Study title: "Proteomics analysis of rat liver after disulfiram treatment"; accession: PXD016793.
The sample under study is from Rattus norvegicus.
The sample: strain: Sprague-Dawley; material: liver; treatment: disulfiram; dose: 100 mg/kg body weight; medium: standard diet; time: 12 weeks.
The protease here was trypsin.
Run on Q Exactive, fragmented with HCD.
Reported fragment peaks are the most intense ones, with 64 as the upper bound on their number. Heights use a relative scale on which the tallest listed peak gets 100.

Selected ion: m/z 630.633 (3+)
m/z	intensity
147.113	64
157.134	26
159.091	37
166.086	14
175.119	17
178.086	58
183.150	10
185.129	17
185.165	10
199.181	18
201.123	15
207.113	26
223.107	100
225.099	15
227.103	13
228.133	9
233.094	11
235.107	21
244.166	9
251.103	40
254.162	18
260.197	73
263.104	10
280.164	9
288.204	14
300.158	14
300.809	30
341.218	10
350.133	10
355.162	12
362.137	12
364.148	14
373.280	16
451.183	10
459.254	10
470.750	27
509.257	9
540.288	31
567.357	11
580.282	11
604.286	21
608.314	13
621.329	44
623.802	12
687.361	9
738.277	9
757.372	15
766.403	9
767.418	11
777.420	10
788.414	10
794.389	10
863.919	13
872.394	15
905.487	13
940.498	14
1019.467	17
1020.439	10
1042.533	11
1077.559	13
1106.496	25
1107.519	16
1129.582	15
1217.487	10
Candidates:
1. YSFDTFSHQRPC[+47.9847]LLK (very likely, 85%)
Theoretical neutral mass: 1888.8778 Da; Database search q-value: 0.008
Fragment ions: y1 at 147.113, y2 at 260.197, y3 at 373.280, y5 at 621.329, y6 at 777.420, y7 at 905.487, y8 at 1042.533, y9 at 1129.582, y14++ at 863.919, b2 at 251.103, b14++ at 872.394, b2-H2O at 233.094, a2 at 223.107, internal SFD at 350.133, internal PC[+47.9847]L at 362.137, internal FDT at 364.148, internal SFDT at 451.183, internal SHQR at 509.257